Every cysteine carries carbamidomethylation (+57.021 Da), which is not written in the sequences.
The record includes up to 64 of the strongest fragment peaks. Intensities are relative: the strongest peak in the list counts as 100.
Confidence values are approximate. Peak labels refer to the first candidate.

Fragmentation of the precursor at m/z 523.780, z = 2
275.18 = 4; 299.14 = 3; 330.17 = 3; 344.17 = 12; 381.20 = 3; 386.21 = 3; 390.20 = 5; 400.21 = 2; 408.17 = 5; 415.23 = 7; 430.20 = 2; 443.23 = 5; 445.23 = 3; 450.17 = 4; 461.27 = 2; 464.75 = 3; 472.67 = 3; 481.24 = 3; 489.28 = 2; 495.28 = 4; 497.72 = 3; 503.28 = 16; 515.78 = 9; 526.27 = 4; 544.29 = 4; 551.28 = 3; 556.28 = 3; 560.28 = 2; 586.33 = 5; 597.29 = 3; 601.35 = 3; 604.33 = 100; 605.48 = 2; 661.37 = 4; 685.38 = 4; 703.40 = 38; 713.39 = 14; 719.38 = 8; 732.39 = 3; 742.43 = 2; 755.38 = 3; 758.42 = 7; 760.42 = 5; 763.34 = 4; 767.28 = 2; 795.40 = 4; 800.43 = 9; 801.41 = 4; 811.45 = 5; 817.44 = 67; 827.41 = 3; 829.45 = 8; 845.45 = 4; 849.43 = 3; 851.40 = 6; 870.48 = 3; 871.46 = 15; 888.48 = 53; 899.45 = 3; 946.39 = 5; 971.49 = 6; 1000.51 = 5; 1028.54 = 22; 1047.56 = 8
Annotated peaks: [(275.18, "y3+"), (390.20, "y4+"), (503.28, "y5+"), (604.33, "y6+"), (703.40, "y7+"), (817.44, "y8+"), (888.48, "y9+"), (443.23, "b5+"), (870.48, "y9-H2O+"), (871.46, "y9-NH3+"), (526.27, "b6-H2O+"), (415.23, "a5+"), (330.17, "int. TLD"), (386.21, "int. TANV")]
Match: GTANVTLDAGK
Probability correct: 0.99
Theoretical neutral mass: 1045.5404 Da | Cleavages seen: 7 of 10

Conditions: The sample was prepared from Phytophthora nicotianae. Proteolysis: trypsin. Spectra were acquired on timsTOF Pro.